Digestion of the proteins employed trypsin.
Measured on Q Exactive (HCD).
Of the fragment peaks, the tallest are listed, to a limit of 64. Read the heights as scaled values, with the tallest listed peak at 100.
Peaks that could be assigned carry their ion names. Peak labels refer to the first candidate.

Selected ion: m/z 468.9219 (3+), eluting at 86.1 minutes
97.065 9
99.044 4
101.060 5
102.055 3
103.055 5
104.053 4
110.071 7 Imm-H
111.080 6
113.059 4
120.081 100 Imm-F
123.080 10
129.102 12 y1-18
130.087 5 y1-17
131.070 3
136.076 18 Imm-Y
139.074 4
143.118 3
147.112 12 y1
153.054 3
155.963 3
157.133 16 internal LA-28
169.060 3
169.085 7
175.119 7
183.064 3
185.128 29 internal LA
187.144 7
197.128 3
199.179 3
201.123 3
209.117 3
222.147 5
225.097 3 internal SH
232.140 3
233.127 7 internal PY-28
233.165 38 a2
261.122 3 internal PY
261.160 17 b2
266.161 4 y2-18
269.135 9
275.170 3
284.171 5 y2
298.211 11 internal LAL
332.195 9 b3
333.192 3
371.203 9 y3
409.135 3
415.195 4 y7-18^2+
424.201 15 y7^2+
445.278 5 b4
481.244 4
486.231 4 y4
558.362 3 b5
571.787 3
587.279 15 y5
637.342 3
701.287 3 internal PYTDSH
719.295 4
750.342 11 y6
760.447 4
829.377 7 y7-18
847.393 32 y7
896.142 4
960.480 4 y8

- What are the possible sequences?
  FLALLPYTDSHK, 99%

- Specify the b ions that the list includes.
  b2, b3, b4 and b5.

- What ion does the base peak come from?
  The m/z 120.081 peak is Imm-F, meaning the immonium ion of phenylalanine.